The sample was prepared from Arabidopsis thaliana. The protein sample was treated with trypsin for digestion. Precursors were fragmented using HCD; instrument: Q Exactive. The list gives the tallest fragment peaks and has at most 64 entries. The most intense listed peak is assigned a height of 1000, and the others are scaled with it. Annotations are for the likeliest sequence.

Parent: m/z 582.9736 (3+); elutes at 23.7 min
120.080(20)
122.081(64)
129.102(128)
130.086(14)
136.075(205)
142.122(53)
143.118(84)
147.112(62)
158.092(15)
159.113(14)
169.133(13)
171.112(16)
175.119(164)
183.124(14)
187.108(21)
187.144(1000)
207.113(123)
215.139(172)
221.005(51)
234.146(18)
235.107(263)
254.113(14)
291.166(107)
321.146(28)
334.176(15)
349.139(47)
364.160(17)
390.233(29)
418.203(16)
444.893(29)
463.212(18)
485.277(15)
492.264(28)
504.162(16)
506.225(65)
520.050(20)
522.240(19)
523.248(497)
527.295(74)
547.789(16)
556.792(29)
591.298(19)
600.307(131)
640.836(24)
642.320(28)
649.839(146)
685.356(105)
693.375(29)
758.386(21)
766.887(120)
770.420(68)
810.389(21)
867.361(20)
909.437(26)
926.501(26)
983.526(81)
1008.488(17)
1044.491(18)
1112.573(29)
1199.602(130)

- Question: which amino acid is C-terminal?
  Lysine, i.e. K.

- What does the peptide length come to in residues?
  17 amino acid residues.

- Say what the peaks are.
  129.102 = y1-H2O, 130.086 = y1-NH3, 136.075 = immonium Y, 143.118 = int AV-CO, 147.112 = y1, 171.112 = int AV, 187.108 = y4-NH3++, 187.144 = a2, 207.113 = int YA-CO, 215.139 = b2, 234.146 = y2, 235.107 = int YA, 291.166 = y3, 334.176 = int YAV, 390.233 = y4, 492.264 = y10++, 527.295 = y5, 547.789 = y11-H2O++, 556.792 = y11++, 591.298 = y12-H2O++, 600.307 = y12++, 640.836 = y13-H2O++, 642.320 = y6, 649.839 = y13++, 685.356 = y14++, 758.386 = y15-NH3++, 766.887 = y15++, 770.420 = y7, 926.501 = y9, 983.526 = y10, 1112.573 = y11, 1199.602 = y12

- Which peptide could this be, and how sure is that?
  - TIYAVSEGGVKDHVGSK (99%)

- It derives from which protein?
  Protein CELLULOSE SYNTHASE INTERACTIVE 1 (CSI1, F4IIM1), residues 170 to 186; the same sequence is also encoded elsewhere (other genes: 2).

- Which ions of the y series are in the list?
  y1, y2, y3, y4, y5, y6, y7, y9, y10, y11, y12, y13, y14 and y15.

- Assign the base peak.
  At m/z 187.144: a2, corresponding to the first 2 residues (TI), charge 1+, minus CO.